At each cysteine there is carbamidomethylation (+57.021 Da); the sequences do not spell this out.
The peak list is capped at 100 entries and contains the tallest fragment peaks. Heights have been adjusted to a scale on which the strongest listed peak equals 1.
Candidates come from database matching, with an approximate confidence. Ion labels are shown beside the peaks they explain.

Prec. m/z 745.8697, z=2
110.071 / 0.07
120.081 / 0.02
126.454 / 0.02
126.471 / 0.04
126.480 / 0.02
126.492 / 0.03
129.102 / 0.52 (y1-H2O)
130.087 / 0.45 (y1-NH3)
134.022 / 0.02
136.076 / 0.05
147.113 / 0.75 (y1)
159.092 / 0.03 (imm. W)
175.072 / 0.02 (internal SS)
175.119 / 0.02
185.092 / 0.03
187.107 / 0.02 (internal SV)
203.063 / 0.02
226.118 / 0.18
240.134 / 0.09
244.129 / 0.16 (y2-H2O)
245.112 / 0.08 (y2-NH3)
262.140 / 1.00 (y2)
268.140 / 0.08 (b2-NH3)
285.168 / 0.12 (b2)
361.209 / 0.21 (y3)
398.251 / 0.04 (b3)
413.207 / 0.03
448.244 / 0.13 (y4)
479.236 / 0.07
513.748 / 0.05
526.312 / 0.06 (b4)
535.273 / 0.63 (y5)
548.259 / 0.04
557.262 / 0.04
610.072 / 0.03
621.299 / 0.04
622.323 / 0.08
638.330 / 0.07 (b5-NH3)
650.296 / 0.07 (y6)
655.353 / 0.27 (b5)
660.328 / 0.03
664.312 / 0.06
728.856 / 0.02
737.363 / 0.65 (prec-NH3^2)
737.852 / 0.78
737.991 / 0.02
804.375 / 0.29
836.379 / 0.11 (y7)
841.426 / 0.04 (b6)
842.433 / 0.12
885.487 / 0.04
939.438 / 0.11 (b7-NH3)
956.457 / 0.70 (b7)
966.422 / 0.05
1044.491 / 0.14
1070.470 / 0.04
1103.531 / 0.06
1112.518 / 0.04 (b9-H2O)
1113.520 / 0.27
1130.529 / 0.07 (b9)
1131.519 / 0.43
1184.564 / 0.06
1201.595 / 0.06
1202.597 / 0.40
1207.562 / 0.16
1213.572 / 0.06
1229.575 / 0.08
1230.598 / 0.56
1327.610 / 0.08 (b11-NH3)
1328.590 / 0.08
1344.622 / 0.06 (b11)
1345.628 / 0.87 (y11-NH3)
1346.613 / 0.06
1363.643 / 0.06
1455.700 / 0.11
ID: QRLQEWDSSVDK, 0.90
Molecular formula: C63H99N19O23
Theoretical neutral mass: 1489.7161 Da
Error: +5.8 ppm
Share of listed intensity explained: 60%
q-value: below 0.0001
Taxon: Sordaria macrospora
Precursor neutral mass: 1489.725 Da
Stretches of unproven order: Q1-R2

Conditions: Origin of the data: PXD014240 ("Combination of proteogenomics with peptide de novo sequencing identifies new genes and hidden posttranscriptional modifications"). The specimen is from Sordaria macrospora. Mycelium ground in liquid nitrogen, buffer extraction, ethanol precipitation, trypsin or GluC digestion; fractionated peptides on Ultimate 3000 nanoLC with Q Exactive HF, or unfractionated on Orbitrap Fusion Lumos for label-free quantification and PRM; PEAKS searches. Enzyme used for proteolysis: trypsin.